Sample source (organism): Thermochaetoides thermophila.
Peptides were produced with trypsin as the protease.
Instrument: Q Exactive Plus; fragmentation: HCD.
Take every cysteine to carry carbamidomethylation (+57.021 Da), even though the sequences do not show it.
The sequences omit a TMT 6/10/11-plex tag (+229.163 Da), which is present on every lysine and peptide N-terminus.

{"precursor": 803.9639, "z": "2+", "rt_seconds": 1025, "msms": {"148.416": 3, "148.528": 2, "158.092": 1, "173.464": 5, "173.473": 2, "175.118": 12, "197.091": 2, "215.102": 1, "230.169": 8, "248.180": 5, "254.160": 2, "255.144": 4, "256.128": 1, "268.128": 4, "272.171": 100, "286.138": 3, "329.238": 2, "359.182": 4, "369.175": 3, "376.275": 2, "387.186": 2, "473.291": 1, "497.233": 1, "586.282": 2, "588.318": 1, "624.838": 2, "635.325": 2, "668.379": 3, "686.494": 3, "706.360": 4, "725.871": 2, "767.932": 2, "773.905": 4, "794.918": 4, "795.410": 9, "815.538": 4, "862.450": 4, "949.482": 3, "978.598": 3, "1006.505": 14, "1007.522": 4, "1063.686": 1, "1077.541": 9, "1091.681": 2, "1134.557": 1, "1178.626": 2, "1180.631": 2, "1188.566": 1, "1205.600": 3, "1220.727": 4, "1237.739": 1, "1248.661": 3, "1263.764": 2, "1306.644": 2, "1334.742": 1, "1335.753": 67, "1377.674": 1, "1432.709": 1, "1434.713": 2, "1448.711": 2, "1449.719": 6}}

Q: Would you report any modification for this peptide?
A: No, none to report.

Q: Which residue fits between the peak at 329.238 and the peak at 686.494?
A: The observed gap, 357.256, agrees with the residue mass of lysine (K) with a TMT 6/10/11-plex tag, 357.258.

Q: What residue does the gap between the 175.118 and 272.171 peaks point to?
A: Observed difference: 97.053. Matching residue: proline (P). Residue mass: 97.053.

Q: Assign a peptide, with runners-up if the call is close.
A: VKEYIEDPR
Est. probability: 0.99

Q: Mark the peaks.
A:
- y1, 175.118
- y2, 272.171
- b1, 329.238
- b2, 686.494
- b3, 815.538
- b4, 978.598
- b5, 1091.681
- b6, 1220.727
- b7, 1335.753
- b7(2+), 668.379
- y1-17, 158.092
- y2-18, 254.160
- y2-17, 255.144
- a5, 1063.686
- intact tag, 230.169

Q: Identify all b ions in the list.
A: b1, b2, b3, b4, b5, b6 and b7.

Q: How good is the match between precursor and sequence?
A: Compared with the calculated m/z (803.9639), the error amounts to 0.0 ppm.

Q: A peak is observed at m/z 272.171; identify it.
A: m/z: 272.171 | Ion: y2 | Description: the last 2 residues (PR), charge 1+

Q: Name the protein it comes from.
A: dihydrolipoyllysine-residue succinyltransferase (CTHT_0048180, G0SAX9, Chaetomium thermophilum), residues 408 to 416.